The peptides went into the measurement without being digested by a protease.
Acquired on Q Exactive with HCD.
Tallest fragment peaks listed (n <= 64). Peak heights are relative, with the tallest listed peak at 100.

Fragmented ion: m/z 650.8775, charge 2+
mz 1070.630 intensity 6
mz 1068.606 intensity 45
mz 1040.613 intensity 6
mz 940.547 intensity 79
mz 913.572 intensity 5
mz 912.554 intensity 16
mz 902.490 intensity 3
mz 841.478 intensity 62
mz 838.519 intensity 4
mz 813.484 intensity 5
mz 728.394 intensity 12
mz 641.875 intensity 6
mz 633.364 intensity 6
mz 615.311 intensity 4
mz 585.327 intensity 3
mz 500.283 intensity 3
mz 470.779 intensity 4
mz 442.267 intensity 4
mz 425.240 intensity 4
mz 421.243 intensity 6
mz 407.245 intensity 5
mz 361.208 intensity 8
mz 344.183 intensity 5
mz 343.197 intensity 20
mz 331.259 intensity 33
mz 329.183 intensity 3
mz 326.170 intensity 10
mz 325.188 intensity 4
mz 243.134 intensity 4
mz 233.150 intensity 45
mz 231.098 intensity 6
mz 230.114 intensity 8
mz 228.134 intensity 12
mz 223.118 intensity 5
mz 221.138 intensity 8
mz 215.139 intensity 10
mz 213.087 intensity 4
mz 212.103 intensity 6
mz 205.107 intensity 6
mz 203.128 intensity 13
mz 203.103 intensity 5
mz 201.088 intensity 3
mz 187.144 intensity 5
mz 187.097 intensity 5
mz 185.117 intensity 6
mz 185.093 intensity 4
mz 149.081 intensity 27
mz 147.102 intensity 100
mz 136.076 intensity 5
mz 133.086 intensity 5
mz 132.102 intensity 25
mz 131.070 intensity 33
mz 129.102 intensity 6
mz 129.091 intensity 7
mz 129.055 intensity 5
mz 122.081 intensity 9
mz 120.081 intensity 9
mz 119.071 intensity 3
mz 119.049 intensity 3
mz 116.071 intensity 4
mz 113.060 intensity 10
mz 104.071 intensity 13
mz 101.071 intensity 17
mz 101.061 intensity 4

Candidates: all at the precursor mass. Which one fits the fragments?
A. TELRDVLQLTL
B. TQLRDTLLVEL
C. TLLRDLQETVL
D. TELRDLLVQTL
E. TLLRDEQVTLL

Final answer: D, TELRDLLVQTL.

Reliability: 99%
Peak assignments: 101.071 -> immonium Q | 132.102 -> y1 | 203.103 -> a2 | 212.103 -> int QT-H2O | 213.087 -> b2-H2O | 215.139 -> y2-H2O | 228.134 -> int VQ | 230.114 -> int QT | 231.098 -> b2 | 233.150 -> y2 | 243.134 -> int EL | 326.170 -> b3-H2O | 329.183 -> int VQT | 343.197 -> y3-H2O | 344.183 -> b3 | 361.208 -> y3 | 421.243 -> b7(2+) | 442.267 -> y4-H2O | 470.779 -> b8(2+) | 500.283 -> b4 | 585.327 -> b10(2+) | 615.311 -> b5 | 641.875 -> precursor-H2O(2+) | 728.394 -> b6 | 813.484 -> a7 | 841.478 -> b7 | 912.554 -> a8 | 940.547 -> b8 | 1040.613 -> a9 | 1068.606 -> b9